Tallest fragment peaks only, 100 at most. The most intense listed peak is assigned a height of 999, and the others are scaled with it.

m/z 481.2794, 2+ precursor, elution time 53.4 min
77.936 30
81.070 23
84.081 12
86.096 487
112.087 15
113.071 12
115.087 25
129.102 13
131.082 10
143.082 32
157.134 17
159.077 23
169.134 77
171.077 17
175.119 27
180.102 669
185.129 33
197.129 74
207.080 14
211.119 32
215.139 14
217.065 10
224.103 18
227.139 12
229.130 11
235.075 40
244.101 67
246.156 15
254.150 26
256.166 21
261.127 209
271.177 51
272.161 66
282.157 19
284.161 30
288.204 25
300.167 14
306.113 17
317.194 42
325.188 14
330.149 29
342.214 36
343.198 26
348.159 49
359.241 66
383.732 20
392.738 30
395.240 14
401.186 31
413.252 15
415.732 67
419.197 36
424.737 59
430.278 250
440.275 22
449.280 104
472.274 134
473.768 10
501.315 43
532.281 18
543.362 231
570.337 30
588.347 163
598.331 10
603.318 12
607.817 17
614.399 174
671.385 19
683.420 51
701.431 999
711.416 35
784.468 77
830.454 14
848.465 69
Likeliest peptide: LM(+15.99)SALAARL, 99%
Backbone bonds with an ion: 8 of 8 | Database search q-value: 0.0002 | Order not fixed by the main ion series: none
Peak annotations:
- y7, 701.431
- L/I immonium, 86.096
- y4, 430.278
- y5, 543.362
- b2, 261.127
- y6, 614.399
- p-H2O++, 472.274
- p-CH4SO++, 449.280
- y8-CH4SO, 784.468
- b2-CH4SO, 197.129
- y8, 848.465
- b8++, 415.732
- internal SAL, 272.161
- y3, 359.241
- y8++, 424.737
- y2-NH3, 271.177
- y7-H2O, 683.420
- b3, 348.159
- internal M(+15.99)S, 235.075
- b4, 419.197
- y3-NH3, 342.214
- internal AL, 185.129
- internal AA, 143.082
- b4-H2O, 401.186
- y8-CH4SO++, 392.738
- b3-CH4SO, 284.161
- b3-H2O, 330.149
- internal SAL-H2O, 254.150
- internal SALA, 343.198
- internal AA-CO, 115.087
- y2, 288.204
- internal SA, 159.077
- internal ALA, 256.166
- b5, 532.281
- internal AL-CO, 157.134
- internal M(+15.99)SA, 306.113
- y4-NH3, 413.252
- R-NH3 immonium, 112.087
- internal M(+15.99)S-CO, 207.080
- b8, 830.454
- b6, 603.318
- internal SA-CO, 131.082
- internal M(+15.99)S-H2O, 217.065

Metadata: Biological source: Homo sapiens. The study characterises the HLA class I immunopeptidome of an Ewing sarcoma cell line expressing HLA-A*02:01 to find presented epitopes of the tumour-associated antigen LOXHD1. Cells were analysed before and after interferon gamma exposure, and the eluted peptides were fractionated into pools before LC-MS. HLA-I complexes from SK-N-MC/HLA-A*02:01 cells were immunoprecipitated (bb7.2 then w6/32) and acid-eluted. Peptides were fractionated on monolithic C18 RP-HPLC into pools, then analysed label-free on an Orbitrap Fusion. The sample: run type: fraction series; strain: SK-N-MC expressing HLA-A*02:01; material: cells; health: Ewing sarcoma; treatment: interferon gamma; dose: 100 IU/mL; time: 24 h; extract: HLA class I peptides (bb7.2 immunoprecipitation); fraction: 4. The peptides were not produced by a protease digestion step. Acquired on Orbitrap Fusion with HCD.